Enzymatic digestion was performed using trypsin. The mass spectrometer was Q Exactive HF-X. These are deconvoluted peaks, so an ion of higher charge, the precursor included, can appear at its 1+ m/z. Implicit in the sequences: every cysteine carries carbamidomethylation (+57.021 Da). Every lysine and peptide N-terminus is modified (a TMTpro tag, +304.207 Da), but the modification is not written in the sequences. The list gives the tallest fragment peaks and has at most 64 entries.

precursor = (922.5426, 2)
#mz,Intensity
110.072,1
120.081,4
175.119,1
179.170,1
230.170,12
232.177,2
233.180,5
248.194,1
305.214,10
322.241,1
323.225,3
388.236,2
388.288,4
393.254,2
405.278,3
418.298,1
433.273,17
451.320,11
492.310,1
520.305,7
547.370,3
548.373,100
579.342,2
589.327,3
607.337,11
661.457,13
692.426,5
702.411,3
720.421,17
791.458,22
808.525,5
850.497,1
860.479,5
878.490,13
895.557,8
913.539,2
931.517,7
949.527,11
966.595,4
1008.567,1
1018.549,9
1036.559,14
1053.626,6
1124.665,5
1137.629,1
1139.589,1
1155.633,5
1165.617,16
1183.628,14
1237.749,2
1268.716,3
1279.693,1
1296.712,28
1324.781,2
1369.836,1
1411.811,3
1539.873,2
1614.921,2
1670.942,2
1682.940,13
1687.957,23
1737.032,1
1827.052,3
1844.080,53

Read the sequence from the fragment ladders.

The precursor's neutral mass is 1843.071 Da, given m/z 922.5426 and charge 2+.

y series, C-terminal residue first, counted from water plus a proton (19.018):
y1 451.320: +432.302 = K(+304.21)
y2 548.373: +97.053 = P
y3 661.457: +113.084 = L/I
y4 808.525: +147.068 = F
y5 895.557: +87.032 = S
y6 966.595: +71.038 = A
y7 1053.626: +87.031 = S
y8 1124.665: +71.039 = A
y9 1237.749: +113.084 = L/I
y10 1324.781: +87.032 = S
y11 1411.811: +87.030 = S
Final y -> MH+: 432.27 = Q with the terminal +304.21

Beginning at a proton (1.007), read the b ions from the N-terminus:
b1 433.273: +432.266 = Q with the terminal +304.21
b2 520.305: +87.032 = S
b3 607.337: +87.032 = S
b4 720.421: +113.084 = L/I
b5 791.458: +71.037 = A
b6 878.490: +87.032 = S
b7 949.527: +71.037 = A
b8 1036.559: +87.032 = S
b9 1183.628: +147.069 = F
b10 1296.712: +113.084 = L/I
From the last b ion to the whole peptide (MH+ - H2O): 529.36 = a gap (could be K(+304.21) + P, in either order)

Answer: the peptide is QSSLASASFLPK, with calculated mass 1843.070 Da. Telling L from I takes more than these masses.

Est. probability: 99%
Assigned peaks: y2+ at 548.373, p+ at 1844.080, b10+ at 1296.712, b5+ at 791.458, b1+ at 433.273, b4+ at 720.421, b9-H2O+ at 1165.617, b8+ at 1036.559, b9+ at 1183.628, b6+ at 878.490, y3+ at 661.457, y1+ at 451.320, b3+ at 607.337, b7+ at 949.527, cleaved tag at 305.214, b8-H2O+ at 1018.549, y5+ at 895.557, b7-H2O+ at 931.517, b2+ at 520.305, y7+ at 1053.626, a9+ at 1155.633, y4+ at 808.525, b6-H2O+ at 860.479, y8+ at 1124.665, a4+ at 692.426, y6+ at 966.595, immonium F at 120.081, a1+ at 405.278, a10+ at 1268.716, y11+ at 1411.811, b4-H2O+ at 702.411, b3-H2O+ at 589.327, p-H2O++ at 913.539, y10+ at 1324.781, a3+ at 579.342, y9+ at 1237.749, b10-NH3+ at 1279.693, a8+ at 1008.567, a6+ at 850.497, a2+ at 492.310